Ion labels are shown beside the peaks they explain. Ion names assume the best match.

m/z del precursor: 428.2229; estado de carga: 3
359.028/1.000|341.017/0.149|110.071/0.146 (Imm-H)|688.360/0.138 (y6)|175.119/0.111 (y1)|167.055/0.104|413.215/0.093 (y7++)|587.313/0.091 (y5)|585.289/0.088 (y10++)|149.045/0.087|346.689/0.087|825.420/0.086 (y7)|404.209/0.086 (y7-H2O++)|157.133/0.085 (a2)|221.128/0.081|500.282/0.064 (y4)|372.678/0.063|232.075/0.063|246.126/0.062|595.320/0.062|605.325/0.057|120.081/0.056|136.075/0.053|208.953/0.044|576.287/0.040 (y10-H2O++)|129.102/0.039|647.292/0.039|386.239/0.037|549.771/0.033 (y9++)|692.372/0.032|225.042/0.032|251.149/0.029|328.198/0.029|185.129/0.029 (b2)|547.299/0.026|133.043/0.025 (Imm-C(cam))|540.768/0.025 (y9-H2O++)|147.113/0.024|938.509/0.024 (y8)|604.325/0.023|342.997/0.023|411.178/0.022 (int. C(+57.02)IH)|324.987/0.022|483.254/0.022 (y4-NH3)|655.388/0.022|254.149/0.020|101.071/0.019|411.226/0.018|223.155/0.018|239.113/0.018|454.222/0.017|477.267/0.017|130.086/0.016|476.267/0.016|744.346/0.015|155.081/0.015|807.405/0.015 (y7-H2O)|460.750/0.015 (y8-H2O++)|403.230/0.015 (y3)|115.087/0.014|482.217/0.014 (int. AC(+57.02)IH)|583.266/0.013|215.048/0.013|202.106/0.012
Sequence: LAC(+57.02)IHTSPLN(+0.98)R [confident]
PTMs: carbamidomethylation on C3 and deamidation on N10 | Share of listed intensity explained: 33% | Protein's organism: Homo sapiens | Order not fixed by the main ion series: L9-N10

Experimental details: The sample under study is from Homo sapiens. The sample: material: ejaculated spermatozoa. For digestion, trypsin was used. Peptides were fragmented with HCD.